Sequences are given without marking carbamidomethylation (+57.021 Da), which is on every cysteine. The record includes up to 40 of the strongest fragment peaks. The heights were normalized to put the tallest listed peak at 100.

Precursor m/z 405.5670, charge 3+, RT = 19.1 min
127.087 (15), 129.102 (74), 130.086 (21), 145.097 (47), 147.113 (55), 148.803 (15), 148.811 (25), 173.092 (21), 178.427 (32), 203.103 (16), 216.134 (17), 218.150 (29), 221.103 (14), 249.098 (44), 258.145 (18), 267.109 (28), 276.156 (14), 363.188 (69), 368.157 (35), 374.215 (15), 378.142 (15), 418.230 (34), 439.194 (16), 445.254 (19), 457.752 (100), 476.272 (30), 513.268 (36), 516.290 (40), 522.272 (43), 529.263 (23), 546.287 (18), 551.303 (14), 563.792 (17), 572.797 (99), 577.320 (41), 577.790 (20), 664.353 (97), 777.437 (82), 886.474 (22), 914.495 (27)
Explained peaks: {"374.215": "y3+", "445.254": "y4+", "476.272": "b9-H2O++", "516.290": "y5+", "551.303": "y10++", "886.474": "y8+"}
Top hit: LSKELQAAQAR
Chance of being right: 90%
PTMs: none
Intensity explained: 10%
Bond coverage: 5 of 10
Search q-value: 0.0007
Taxon: Homo sapiens

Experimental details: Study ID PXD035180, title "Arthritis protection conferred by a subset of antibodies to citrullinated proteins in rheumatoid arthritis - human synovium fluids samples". The sample analysed here came from Homo sapiens. Experimental condition: material: synovial fluid, immunoprecipitated; clinical group: rheumatoid arthritis. The digest was prepared with trypsin. Acquisition: HCD on Orbitrap Fusion Lumos.